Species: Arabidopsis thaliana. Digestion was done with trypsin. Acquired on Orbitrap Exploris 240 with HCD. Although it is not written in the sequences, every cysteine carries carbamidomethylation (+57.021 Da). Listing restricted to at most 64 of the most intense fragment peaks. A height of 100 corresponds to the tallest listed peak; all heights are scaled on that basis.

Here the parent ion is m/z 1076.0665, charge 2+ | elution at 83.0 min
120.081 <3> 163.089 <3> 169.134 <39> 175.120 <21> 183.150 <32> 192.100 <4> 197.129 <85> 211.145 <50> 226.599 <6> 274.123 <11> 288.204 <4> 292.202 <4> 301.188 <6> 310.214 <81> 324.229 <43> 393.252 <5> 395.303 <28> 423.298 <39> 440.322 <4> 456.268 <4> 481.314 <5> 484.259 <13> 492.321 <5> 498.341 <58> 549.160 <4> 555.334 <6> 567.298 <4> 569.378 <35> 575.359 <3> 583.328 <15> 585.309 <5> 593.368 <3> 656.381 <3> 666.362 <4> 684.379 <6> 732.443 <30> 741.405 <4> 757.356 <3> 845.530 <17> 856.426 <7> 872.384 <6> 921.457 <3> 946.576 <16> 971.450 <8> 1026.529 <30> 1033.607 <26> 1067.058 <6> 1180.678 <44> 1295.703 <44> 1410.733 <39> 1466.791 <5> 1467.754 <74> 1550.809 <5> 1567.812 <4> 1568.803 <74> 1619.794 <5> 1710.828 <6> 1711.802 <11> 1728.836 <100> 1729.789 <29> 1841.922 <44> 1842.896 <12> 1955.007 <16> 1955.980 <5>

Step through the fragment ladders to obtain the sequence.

With m/z 1076.0665 and charge 2+, the precursor has a neutral mass of 2150.118 Da.

Beginning at water plus a proton (19.018), read the y ions from the C-terminus:
y1 175.120: +156.102 = R
y2 288.204: +113.084 = L/I
y4 498.341: +210.137 = a gap that fits L/I + P (order open)
y5 569.378: +71.037 = A
y6 732.443: +163.065 = Y
y7 845.530: +113.087 = L/I
y8 946.576: +101.046 = T
y9 1033.607: +87.031 = S
y10 1180.678: +147.071 = F
y11 1295.703: +115.025 = D
y12 1410.733: +115.030 = perhaps D
y13 1467.754: +57.021 = G
y14 1568.803: +101.049 = T
y15 1728.836: +160.033 = C(+57.02)
y16 1841.922: +113.086 = L/I
y17 1955.007: +113.085 = L/I
From the final y ion to the full peptide (MH+): 196.12 = a gap that fits P + V (order open)

The b ions, taken from the N-terminus, build up from a proton (1.007):
b2 197.129: +196.122 = a gap that fits P + V (order open)
b3 310.214: +113.085 = L/I
b4 423.298: +113.084 = L/I
b5 583.328: +160.030 = C(+57.02)
b6 684.379: +101.051 = T
b7 741.405: +57.026 = G
b8 856.426: +115.021 = perhaps D
b9 971.450: +115.024 = D

Putting the steps together: <gap 196.122>LLCTG<gap 115.021>DFSTLYA<gap 210.137>LR. This is not a full sequence. I and L are not distinguished.

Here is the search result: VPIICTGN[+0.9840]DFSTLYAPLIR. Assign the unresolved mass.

196.122: VP, 196.121 by calculation
115.021: N[+0.9840], 115.027 by calculation
210.137: PL, 210.137 by calculation
Total: 2150.108 Da calculated, 2150.118 Da from the precursor.

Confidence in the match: 0.99
Fragment annotation:
  175.120 y1
  288.204 y2
  498.341 y4
  569.378 y5
  732.443 y6
  845.530 y7
  946.576 y8
  1033.607 y9
  1180.678 y10
  1295.703 y11
  1410.733 y12
  1467.754 y13
  1568.803 y14
  1728.836 y15
  1841.922 y16
  921.457 y16^2+
  1955.007 y17
  1026.529 y18^2+
  197.129 b2
  310.214 b3
  423.298 b4
  583.328 b5
  684.379 b6
  741.405 b7
  856.426 b8
  971.450 b9
  481.314 y4-NH3
  1710.828 y15-H2O
  1711.802 y15-NH3
  292.202 b3-H2O
  666.362 b6-H2O
  169.134 a2
  395.303 a4
  555.334 a5
  656.381 a6
  1067.058 precursor-H2O^2+
  183.150 internal PI-CO
  211.145 internal PI
  274.123 internal IC
  324.229 internal PII
  484.259 internal PIIC
  585.309 internal PIICT
  120.081 imm. F